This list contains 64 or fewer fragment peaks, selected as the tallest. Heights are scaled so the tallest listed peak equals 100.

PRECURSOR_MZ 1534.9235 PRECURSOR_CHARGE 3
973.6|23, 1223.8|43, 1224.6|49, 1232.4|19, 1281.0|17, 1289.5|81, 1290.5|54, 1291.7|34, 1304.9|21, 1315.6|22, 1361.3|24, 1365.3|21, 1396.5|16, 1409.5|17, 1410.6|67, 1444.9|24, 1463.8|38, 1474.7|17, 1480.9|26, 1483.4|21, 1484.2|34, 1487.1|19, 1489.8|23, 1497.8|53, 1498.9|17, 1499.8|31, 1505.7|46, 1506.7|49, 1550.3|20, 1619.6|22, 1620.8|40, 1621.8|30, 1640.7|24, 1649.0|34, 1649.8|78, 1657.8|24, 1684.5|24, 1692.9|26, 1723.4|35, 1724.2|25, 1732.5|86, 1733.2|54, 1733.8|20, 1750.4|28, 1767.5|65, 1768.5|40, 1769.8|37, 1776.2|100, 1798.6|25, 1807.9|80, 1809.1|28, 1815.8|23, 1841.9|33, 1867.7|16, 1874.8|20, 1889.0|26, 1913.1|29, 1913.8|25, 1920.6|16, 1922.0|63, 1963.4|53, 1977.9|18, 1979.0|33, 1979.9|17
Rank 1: QSGSEC(cam)IC(cam)MSPEEDC(cam)SHHSEDLC(cam)VFDTDSN(deam)DYFTSPAC(cam)K (very low); alternatively QSGSEC(cam)IC(cam)MSPEEDC(cam)SHHSEDLC(cam)VFDTDSNDYFTSPAC(cam)K via the M+1 peak (very low)
Fragment annotation for the first candidate: y8 at 973.6 | y13 at 1506.7 | y16 at 1867.7 | y22++ at 1304.9 | y27++ at 1619.6 | y29++ at 1732.5 | y30++ at 1776.2 | y33++ at 1977.9 | b21++ at 1232.4 | b31++ at 1815.8

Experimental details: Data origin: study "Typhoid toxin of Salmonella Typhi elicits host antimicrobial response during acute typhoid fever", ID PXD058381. Taxonomy: Homo sapiens. Experimental condition: material: blood plasma, immunodepleted of 14 abundant proteins. Digested with trypsin. Measured on LTQ Orbitrap Elite (CID). Low-resolution MS/MS; allow 0.5 m/z on fragment masses.